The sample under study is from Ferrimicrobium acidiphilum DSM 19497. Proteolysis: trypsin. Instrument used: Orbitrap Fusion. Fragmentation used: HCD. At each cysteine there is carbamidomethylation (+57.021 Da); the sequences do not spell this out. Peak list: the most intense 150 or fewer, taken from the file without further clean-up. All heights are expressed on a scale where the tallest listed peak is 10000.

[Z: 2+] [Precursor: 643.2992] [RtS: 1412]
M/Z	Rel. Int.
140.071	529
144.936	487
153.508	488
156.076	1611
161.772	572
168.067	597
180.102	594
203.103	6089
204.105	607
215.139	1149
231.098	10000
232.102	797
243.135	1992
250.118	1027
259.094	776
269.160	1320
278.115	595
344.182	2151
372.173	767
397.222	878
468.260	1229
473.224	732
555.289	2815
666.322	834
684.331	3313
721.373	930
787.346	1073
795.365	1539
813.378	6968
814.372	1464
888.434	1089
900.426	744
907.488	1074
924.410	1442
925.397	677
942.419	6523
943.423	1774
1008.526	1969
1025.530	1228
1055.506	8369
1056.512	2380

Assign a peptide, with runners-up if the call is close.
TELEEESAQLH
Confidence: 99%

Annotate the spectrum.
| m/z | ion |
|---|---|
| 156.076 | y1 |
| 269.160 | y2 |
| 397.222 | y3 |
| 468.260 | y4 |
| 555.289 | y5 |
| 684.331 | y6 |
| 813.378 | y7 |
| 942.419 | y8 |
| 1055.506 | y9 |
| 231.098 | b2 |
| 344.182 | b3 |
| 473.224 | b4 |
| 666.322 | y6-18 |
| 795.365 | y7-18 |
| 924.410 | y8-18 |
| 925.397 | y8-17 |
| 203.103 | a2 |
| 215.139 | internal EL-28 |
| 243.135 | internal EL |
| 259.094 | internal EE |
| 204.105 | a2 isotope |
| 232.102 | b2 isotope |
| 943.423 | y8 isotope |
| 1056.512 | y9 isotope |

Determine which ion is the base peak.
The signal at m/z 231.098 is annotated b2: the first 2 residues (TE), charge 1+.

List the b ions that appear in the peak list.
b2, b3 and b4.

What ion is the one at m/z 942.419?
m/z 942.419: y8, the last 8 residues (EEESAQLH), charge 1+.

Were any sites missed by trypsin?
No.